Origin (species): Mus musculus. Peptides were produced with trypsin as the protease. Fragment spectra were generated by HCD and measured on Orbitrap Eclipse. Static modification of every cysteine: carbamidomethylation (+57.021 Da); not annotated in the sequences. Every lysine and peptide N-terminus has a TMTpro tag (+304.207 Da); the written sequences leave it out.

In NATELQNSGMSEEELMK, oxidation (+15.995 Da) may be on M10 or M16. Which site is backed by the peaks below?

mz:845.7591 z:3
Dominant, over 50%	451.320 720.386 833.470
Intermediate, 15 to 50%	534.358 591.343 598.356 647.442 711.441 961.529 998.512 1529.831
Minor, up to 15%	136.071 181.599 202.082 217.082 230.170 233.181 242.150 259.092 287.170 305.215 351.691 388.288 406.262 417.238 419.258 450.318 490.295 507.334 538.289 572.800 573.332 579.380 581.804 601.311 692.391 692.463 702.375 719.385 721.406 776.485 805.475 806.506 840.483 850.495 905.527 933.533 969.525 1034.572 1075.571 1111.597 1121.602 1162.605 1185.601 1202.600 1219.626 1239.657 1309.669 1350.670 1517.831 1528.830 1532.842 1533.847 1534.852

The site that agrees with y2 at 598.356, y3 at 711.441 and y4 at 840.483 is M16 and not M10. M16 is the modified position, so the peptide reads NATELQNSGMSEEELM(ox)K.

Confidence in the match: almost certain, 99%
What each peak is: 451.320 y1, 598.356 y2, 711.441 y3, 840.483 y4, 969.525 y5, 1185.601 y7, 419.258 b1, 490.295 b2, 591.343 b3, 720.386 b4, 833.470 b5, 961.529 b6, 1075.571 b7, 1162.605 b8, 1219.626 b9, 1350.670 b10, 534.358 y2-CH4SO, 647.442 y3-CH4SO, 776.485 y4-CH4SO, 905.527 y5-CH4SO, 1034.572 y6-CH4SO, 1121.602 y7-CH4SO, 1309.669 y9-CH4SO, 573.332 b3-H2O, 702.375 b4-H2O, 1202.600 b9-NH3, 692.391 a4, 805.475 a5, 933.533 a6, 202.082 int. NS, 217.082 int. SE, 242.150 int. LQ, 259.092 int. EE, 305.215 cleaved tag